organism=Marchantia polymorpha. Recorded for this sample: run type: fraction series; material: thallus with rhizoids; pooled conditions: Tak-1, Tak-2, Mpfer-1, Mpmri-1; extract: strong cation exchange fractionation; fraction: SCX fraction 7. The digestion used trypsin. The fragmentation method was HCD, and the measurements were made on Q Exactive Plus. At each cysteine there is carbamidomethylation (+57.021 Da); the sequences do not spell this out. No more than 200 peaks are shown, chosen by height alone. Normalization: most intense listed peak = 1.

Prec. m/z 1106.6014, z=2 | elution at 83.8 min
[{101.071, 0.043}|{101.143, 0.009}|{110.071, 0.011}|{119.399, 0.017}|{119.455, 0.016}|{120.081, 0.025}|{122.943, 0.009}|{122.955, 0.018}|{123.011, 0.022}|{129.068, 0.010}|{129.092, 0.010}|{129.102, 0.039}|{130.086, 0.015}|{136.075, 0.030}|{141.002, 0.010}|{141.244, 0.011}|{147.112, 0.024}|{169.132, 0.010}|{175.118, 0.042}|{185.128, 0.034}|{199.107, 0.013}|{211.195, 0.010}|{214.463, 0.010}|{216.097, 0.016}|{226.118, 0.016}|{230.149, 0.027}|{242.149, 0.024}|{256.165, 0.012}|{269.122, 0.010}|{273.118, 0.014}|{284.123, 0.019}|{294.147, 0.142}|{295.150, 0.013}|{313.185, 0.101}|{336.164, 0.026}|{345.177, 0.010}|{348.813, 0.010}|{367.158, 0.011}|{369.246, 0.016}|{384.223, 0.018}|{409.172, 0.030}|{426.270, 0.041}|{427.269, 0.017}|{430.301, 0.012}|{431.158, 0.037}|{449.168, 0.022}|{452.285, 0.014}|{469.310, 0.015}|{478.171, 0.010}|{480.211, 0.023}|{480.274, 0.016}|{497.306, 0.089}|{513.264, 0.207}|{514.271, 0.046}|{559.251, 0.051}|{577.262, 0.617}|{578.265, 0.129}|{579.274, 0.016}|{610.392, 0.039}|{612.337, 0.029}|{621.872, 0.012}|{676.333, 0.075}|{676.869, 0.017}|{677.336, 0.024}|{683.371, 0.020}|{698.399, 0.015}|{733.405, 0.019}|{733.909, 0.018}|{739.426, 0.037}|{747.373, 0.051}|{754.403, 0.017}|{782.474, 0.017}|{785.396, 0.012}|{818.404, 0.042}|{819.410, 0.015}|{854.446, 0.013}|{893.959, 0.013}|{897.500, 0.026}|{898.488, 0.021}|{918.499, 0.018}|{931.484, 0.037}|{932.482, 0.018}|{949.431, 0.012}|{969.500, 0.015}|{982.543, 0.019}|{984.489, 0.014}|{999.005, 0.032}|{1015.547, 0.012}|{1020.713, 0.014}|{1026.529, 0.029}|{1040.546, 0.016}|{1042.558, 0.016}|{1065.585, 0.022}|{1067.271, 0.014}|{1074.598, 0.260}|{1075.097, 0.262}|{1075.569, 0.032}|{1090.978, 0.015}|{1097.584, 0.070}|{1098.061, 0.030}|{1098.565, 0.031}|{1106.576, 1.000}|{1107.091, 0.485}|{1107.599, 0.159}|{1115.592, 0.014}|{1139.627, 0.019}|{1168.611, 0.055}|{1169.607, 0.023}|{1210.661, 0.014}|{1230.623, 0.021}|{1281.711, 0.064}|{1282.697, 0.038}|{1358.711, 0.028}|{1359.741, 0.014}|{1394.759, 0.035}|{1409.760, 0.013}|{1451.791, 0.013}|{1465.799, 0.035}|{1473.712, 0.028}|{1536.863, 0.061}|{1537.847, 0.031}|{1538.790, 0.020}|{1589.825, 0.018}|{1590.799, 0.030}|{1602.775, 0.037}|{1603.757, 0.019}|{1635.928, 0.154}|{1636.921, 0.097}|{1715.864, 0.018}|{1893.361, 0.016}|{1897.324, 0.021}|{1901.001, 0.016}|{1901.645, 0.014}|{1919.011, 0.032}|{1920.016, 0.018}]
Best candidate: ALQLALEDKDAILAAVPADM[Oxidation]K (prob. 99%)
Molecular formula: C97H166N24O32S | Monoisotopic mass: 2211.1821 Da | Matched intensity: 57% | Backbone bonds with an ion: 19 of 20 | Protein match: PPIase cyclophilin-type domain-containing protein (AXG93_2884s1190, A0A176WNB5) | Residues: 188-208 | Organism: Marchantia polymorpha | Neutral mass: 2211.188 Da
Identified fragments:
* 147.11 = y1
* 294.15 = y2
* 409.17 = y3
* 480.21 = y4
* 577.26 = y5
* 676.33 = y6
* 747.37 = y7
* 818.40 = y8
* 931.48 = y9
* 1115.59 = y11
* 1230.62 = y12
* 1358.71 = y13
* 1602.78 = y15
* 1715.86 = y16
* 893.96 = y17^2
* 185.13 = b2
* 313.19 = b3
* 426.27 = b4
* 497.31 = b5
* 610.39 = b6
* 739.43 = b7
* 854.45 = b8
* 982.54 = b9
* 1097.58 = b10
* 1168.61 = b11
* 1281.71 = b12
* 1394.76 = b13
* 1465.80 = b14
* 733.41 = b14^2
* 1536.86 = b15
* 1635.93 = b16
* 1919.01 = b19
* 129.10 = y1-H2O
* 130.09 = y1-NH3
* 230.15 = y2-CH4SO
* 345.18 = y3-CH4SO
* 513.26 = y5-CH4SO
* 559.25 = y5-H2O
* 683.37 = y7-CH4SO
* 754.40 = y8-CH4SO
* 1409.76 = y14-CH4SO
* 1538.79 = y15-CH4SO
* 480.27 = b5-NH3
* 1901.00 = b19-H2O
* 469.31 = a5
* 1074.60 = prec-CH4SO^2
* 1098.06 = prec-NH3^2
* 242.15 = int. LQ
* 256.17 = int. LAA
* 284.12 = int. PAD
* 369.25 = int. AILA
* 431.16 = int. PADM[Oxidation]
* 101.07 = immonium Q
* 295.15 = y2 isotope
* 427.27 = b4 isotope
* 514.27 = y5-CH4SO isotope
* 578.27 = y5 isotope
* 579.27 = y5 2nd isotope
* 677.34 = y6 isotope
* 733.91 = b14^2 isotope
* 819.41 = y8 isotope
* 932.48 = y9 isotope
* 1075.10 = prec-CH4SO^2 isotope
* 1098.57 = prec-NH3^2 isotope
* 1169.61 = b11 isotope
* 1636.92 = b16 isotope
* 1920.02 = b19 isotope